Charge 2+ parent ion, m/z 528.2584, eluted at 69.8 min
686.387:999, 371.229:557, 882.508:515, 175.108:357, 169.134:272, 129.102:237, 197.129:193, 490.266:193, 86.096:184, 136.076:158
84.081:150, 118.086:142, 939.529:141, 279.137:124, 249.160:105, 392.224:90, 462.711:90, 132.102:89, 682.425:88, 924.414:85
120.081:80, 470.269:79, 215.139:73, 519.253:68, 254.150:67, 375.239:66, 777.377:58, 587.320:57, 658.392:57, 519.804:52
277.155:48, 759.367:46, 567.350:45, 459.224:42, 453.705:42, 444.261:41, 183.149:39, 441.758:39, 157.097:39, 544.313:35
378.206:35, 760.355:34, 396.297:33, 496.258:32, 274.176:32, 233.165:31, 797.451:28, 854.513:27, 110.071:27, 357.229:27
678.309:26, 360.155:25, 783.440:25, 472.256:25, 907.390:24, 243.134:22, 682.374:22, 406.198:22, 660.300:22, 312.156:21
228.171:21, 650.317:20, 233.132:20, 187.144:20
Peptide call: YLENGTVM(ox)L
P(correct): 99%
Modified residues: oxidation on M8 | Molecular formula: C46H74N10O16S | Theoretical neutral mass: 1054.5005 Da | Precursor error: +1.7 ppm | Matched intensity: 19% | Bonds covered: 5 of 8 | Species: Homo sapiens | Neutral mass: 1054.502 Da | Stretches of unproven order: Y1-L2, N4-T6
Fragment matches:
686.387:999 unassigned, 371.229:557 unassigned, 882.508:515 unassigned, 175.108:357 unassigned, 169.134:272 unassigned, 129.102:237 unassigned, 197.129:193 unassigned, 490.266:193 unassigned, 86.096:184 immonium L/I, 136.076:158 immonium Y
84.081:150 unassigned, 118.086:142 unassigned, 939.529:141 unassigned, 279.137:124 y2, 249.160:105 a2, 392.224:90 unassigned, 462.711:90 unassigned, 132.102:89 y1, 682.425:88 unassigned, 924.414:85 b8
120.081:80 unassigned, 470.269:79 unassigned, 215.139:73 y2-CH4SO, 519.253:68 precursor-H2O++, 254.150:67 unassigned, 375.239:66 unassigned, 777.377:58 b7, 587.320:57 unassigned, 658.392:57 unassigned, 519.804:52 unassigned
277.155:48 b2, 759.367:46 b7-H2O, 567.350:45 unassigned, 459.224:42 unassigned, 453.705:42 unassigned, 444.261:41 unassigned, 183.149:39 unassigned, 441.758:39 unassigned, 157.097:39 unassigned, 544.313:35 unassigned
378.206:35 y3, 760.355:34 b7-NH3, 396.297:33 unassigned, 496.258:32 precursor-CH4SO++, 274.176:32 unassigned, 233.165:31 unassigned, 797.451:28 unassigned, 854.513:27 unassigned, 110.071:27 unassigned, 357.229:27 unassigned
678.309:26 b6, 360.155:25 unassigned, 783.440:25 unassigned, 472.256:25 unassigned, 907.390:24 b8-NH3, 243.134:22 unassigned, 682.374:22 unassigned, 406.198:22 b3, 660.300:22 b6-H2O, 312.156:21 unassigned
228.171:21 unassigned, 650.317:20 y6, 233.132:20 unassigned, 187.144:20 unassigned
Another precursor seems to contribute: KVFDPVPVGV (2+, m/z 528.81): y1 118.086, y2 175.108, b2 228.171, y3 274.176, y4 371.229, b3 375.239, b4 490.266, y6 567.350, b5 587.320, y7 682.374, b6 686.387, b7 783.440, b8 882.508, b9 939.529

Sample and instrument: The origin of the sample is Homo sapiens. Sample details: run type: fraction series; strain: SK-N-MC expressing HLA-A*02:01; material: cells; health: Ewing sarcoma; treatment: interferon gamma; dose: 100 IU/mL; time: 24 h; extract: HLA class I peptides (bb7.2 immunoprecipitation); fraction: 2. Enzyme: none (no digestion step). For these measurements the instrument was Orbitrap Fusion and fragmentation was done by HCD.